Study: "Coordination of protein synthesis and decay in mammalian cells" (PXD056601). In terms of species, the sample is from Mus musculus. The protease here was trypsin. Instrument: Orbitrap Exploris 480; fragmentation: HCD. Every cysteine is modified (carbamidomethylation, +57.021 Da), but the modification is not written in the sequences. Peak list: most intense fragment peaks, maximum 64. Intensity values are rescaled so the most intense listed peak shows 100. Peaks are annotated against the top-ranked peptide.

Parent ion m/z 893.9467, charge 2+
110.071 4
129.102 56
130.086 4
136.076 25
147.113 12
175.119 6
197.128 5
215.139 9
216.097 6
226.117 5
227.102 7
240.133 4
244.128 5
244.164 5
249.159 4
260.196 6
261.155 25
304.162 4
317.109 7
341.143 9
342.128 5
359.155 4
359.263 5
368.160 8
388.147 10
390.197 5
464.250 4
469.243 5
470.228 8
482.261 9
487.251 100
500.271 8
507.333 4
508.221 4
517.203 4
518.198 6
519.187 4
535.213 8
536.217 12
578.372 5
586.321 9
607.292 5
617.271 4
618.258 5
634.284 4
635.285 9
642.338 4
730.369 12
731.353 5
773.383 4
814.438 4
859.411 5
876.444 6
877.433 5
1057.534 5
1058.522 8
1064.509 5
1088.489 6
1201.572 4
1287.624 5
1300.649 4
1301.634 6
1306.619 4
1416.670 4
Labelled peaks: 147.113 y1 | 261.155 y2 | 390.197 y3 | 487.251 y4 | 586.321 y5 | 814.438 y7 | 1057.534 y9 | 1287.624 y11 | 1416.670 y12 | 500.271 b4 | 730.369 b6 | 1088.489 b9 | 1201.572 b10 | 1300.649 b11 | 129.102 y1-H2O | 130.086 y1-NH3 | 244.128 y2-NH3 | 469.243 y4-H2O | 470.228 y4-NH3 | 482.261 b4-H2O | 215.139 a2 | 197.128 int VP | 227.102 int PE | 341.143 int PEN
Putative peptide: ELKETEGWDIVPENK 0.99
PTMs: none | Calculated mass: 1785.8785 Da | Mass error: +0.2 ppm | Cleavages seen: 10 of 14 | Stretches of unproven order: E1-K3, T5-E6, G7-W8